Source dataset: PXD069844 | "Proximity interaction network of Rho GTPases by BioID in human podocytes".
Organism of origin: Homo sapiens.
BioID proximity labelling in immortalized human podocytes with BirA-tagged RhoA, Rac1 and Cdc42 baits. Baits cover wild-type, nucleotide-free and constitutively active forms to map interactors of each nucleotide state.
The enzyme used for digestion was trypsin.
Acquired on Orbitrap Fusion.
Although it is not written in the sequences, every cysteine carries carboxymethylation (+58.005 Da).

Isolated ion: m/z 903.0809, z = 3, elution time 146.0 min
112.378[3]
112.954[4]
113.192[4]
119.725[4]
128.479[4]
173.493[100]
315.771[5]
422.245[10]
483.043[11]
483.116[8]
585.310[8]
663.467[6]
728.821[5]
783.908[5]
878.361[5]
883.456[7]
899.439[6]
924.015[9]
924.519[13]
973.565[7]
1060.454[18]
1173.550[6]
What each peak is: y3 at 422.25, y4 at 585.31, y7 at 899.44, y8 at 1060.45, y9 at 1173.55, b8 at 883.46
Candidate: DKLSNPLDICYDVLCENAYFQK
Posterior probability: 60%
Other candidates: anything else [40%]
Precursor neutral mass: 2706.221 Da